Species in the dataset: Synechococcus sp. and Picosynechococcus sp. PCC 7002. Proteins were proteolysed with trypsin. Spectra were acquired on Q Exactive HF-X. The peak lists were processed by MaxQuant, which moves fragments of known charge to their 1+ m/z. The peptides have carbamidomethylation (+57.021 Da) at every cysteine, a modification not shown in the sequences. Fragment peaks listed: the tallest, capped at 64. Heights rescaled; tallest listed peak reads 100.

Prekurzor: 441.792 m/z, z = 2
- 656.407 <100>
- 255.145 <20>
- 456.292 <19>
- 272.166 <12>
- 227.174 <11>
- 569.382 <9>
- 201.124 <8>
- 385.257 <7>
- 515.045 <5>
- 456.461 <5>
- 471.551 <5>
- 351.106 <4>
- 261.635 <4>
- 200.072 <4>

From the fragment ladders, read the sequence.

The neutral mass is 881.569 Da for the 2+ precursor at m/z 441.792.

y series, read from the C-terminus, starting from water plus a proton (19.018):
y? 385.257: +366.239 = a gap, not read here
y? 456.292: +71.035 = A
y? 569.382: +113.090 = L/I
y? 656.407: +87.025 = S
The gap from the last y ion to the whole peptide (MH+) is 226.17, which corresponds to a gap consistent with L/I + L/I

These steps get as far as <226.17>SLA<366.239>, leaving the gaps open. Read L as L or I.

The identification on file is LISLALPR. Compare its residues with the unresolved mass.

The gap of 226.17 is LI, calculated 226.168.
The gap of 366.239 is LPR, calculated 366.238.
Total: 881.570 Da calculated, 881.569 Da from the precursor.

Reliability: 99%
Fragment ions:
| m/z | ion |
|---|---|
| 385.257 | y3 |
| 456.292 | y4 |
| 569.382 | y5 |
| 656.407 | y6 |
| 227.174 | b2 |
| 255.145 | y2-NH3 |
| 201.124 | IS internal |